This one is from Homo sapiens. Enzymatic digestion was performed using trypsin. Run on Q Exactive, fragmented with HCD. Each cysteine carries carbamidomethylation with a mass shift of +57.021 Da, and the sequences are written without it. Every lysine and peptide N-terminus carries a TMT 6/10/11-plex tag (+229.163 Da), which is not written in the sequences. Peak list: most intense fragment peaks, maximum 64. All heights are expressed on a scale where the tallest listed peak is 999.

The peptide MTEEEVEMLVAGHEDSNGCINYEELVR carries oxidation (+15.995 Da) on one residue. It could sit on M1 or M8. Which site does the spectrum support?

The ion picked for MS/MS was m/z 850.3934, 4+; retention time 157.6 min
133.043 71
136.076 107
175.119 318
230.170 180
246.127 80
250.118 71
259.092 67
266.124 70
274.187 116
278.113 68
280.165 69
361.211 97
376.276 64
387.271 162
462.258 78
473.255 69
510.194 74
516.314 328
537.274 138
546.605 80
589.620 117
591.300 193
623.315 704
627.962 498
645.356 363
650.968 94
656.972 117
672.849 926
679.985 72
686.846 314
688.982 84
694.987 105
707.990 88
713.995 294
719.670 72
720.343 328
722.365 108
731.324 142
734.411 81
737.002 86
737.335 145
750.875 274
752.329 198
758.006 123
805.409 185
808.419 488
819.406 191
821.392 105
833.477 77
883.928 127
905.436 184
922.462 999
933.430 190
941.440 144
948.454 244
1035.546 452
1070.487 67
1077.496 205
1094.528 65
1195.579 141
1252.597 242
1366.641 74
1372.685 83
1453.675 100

A fit to b4 at 720.343, b6 at 948.454 and b7 at 1077.496 is obtained with M8 and not with M1. So it is M8: MTEEEVEM[Oxidation]LVAGHEDSNGCINYEELVR.

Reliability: 0.98
Identified fragments:
m/z 133.043: imm. C(cam)
m/z 136.076: imm. Y
m/z 175.119: y1
m/z 230.170: intact tag
m/z 250.118: internal NY-CO
m/z 259.092: internal EE
m/z 266.124: internal AGH
m/z 274.187: y2
m/z 278.113: internal NY
m/z 361.211: b1
m/z 387.271: y3
m/z 462.258: b2
m/z 516.314: y4
m/z 591.300: b3
m/z 645.356: y5
m/z 720.343: b4
m/z 808.419: y6
m/z 905.436: y7-NH3
m/z 922.462: y7
m/z 948.454: b6
m/z 1035.546: y8
m/z 1077.496: b7
m/z 1195.579: y9
m/z 1252.597: y10
m/z 1366.641: y11
m/z 1372.685: b10-CH4SO
m/z 1453.675: y12